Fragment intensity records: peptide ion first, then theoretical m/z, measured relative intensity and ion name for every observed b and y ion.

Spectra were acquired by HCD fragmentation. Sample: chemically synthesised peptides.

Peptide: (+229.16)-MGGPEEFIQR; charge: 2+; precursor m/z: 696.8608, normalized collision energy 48
175.12 100 y1
303.18 19 y2
361.21 39 b1
416.26 10 y3
418.23 30 b2
475.25 84 b3
563.33 22 y4
572.31 4 b4
692.37 14 y5
701.35 64 b5
830.39 58 b6
918.47 4 y7
975.49 3 y8
977.46 8 b7
1032.51 7 y9
1218.60 2 b9

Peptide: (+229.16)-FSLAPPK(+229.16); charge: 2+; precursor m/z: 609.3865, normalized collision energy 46
376.28 88 y1
377.24 45 b1
464.27 100 b2
473.33 76 y2
570.38 56 y3
577.35 55 b3
641.42 10 y4
648.39 25 b4
841.53 1 y6

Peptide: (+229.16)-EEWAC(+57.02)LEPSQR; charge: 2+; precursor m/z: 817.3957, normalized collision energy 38
175.12 37 y1
303.18 7 y2
359.21 37 b1
390.21 3 y3
487.26 100 y4
488.26 60 b2
616.30 6 y5
674.33 24 b3
729.39 6 y6
745.37 27 b4
889.42 8 y7
905.40 29 b5
960.46 10 y8
1018.49 11 b6
1146.54 11 y9
1147.53 22 b7
1275.58 8 y10

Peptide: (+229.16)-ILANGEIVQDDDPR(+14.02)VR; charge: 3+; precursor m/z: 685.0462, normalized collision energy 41
175.12 11 y1
271.18 100 y4(2+)
274.19 4 y2
343.25 16 b1
386.21 1 y6(2+)
456.34 13 b2
527.38 11 b3
541.36 21 y4
641.42 6 b4
656.38 2 y5
698.44 10 b5
827.48 22 b6
940.57 5 b7

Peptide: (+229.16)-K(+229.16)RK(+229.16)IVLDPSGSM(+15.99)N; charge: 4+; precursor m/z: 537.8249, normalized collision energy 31
133.06 19 y1
280.10 6 y2
367.13 1 y3
514.36 100 b7(3+)
546.71 3 b8(3+)
575.72 17 b9(3+)
594.72 37 b10(3+)
608.23 2 y6
623.73 44 b11(3+)
672.75 14 b12(3+)
771.03 10 b7(2+)
935.10 2 b11(2+)

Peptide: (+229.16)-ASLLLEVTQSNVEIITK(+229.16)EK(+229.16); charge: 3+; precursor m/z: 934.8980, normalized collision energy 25
376.28 100 y1
924.55 100 y12(2+)
955.60 100 b7
963.62 100 y4
1038.60 100 y14(2+)
1095.14 100 y15(2+)
1214.21 100 b18(2+)